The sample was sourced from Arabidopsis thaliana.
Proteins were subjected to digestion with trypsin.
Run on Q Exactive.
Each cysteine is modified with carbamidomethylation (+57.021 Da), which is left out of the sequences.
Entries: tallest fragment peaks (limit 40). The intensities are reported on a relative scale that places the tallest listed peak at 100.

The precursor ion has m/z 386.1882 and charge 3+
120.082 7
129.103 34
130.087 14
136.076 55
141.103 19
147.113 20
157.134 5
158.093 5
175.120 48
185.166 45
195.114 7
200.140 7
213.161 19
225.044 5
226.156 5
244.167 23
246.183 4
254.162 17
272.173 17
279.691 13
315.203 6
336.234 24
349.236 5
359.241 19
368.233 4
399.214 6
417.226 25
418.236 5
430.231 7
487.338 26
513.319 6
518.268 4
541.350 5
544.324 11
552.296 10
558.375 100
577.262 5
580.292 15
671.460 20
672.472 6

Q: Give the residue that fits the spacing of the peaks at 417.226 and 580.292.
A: Observed difference: 163.066. Matching residue: tyrosine (Y). Residue mass: 163.063.

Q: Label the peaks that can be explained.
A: 147.113 is y1 +K, 244.167 is y2 +P, 315.203 is y3 +A, 430.231 is y4 +D, 577.262 is y5 +M[Oxidation], 254.162 is b2 +RP, 417.226 is b3 +Y, 580.292 is b4 +Y, 129.103 is y1-H2O, 130.087 is y1-NH3, 226.156 is y2-H2O, 399.214 is b3-H2O, 552.296 is a4, 136.076 is immonium Y

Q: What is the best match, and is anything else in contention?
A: RPYYM[Oxidation]DAPK
Posterior probability: 99%

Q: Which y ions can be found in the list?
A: y1, y2, y3, y4 and y5.

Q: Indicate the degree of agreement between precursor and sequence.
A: That is an error of +3.9 ppm, since the calculated m/z is 386.1867.

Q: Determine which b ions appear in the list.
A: b2, b3 and b4.

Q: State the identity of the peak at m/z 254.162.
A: m/z 254.162 is identified as b2, representing the first 2 residues (RP), charge 1+.